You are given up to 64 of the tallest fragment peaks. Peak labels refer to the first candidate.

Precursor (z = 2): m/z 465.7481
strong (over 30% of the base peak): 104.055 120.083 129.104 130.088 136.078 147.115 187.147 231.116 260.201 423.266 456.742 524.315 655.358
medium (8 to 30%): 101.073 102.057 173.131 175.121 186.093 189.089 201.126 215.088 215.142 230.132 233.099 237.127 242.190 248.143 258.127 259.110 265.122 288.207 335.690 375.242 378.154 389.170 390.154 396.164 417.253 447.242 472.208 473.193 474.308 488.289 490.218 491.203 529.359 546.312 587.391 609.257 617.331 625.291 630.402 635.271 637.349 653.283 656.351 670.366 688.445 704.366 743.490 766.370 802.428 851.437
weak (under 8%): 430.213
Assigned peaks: 147.12 (y1) | 260.20 (y2) | 423.27 (y3) | 524.32 (y4) | 655.36 (y5) | 802.43 (y6) | 129.10 (y1-18) | 130.09 (y1-17) | 242.19 (y2-18) | 637.35 (y5-18) | 258.13 (b2-18) | 259.11 (b2-17) | 389.17 (b3-18) | 390.15 (b3-17) | 490.22 (b4-18) | 491.20 (b4-17) | 653.28 (b5-18) | 766.37 (b6-18) | 101.07 (a1) | 248.14 (a2) | 456.74 (p-18^2) | 215.09 (int. MT-18) | 233.10 (int. MT) | 237.13 (int. TY-28) | 265.12 (int. TY) | 378.15 (int. MTY-18) | 396.16 (int. MTY) | 104.06 (Imm-M) | 120.08 (Imm-F) | 136.08 (Imm-Y)
Top candidate: QFMTYLK
P(correct): 0.99
Modified residues: none
Elemental formula: C44H67N9O11S
Calculated mass: 929.4681 Da
Taxon: Brochothrix thermosphacta
Observed mass: 929.482 Da
Further peaks fit a co-eluting peptide: KGNFVFSEAELR [z=3] - 175.12 (y1) | 288.21 (y2) | 417.25 (y3) | 447.24 (b4) | 488.29 (y4) | 546.31 (b5) | 617.33 (y5) | 704.37 (y6) | 851.44 (y7)

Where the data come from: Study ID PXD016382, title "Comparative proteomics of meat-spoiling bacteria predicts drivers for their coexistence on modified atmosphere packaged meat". Recorded for this sample: material: bacterial cells; medium: meat simulation medium; time: exponential growth phase. Digestion enzyme: trypsin. Fragmentation: HCD; instrument: Q Exactive HF-X.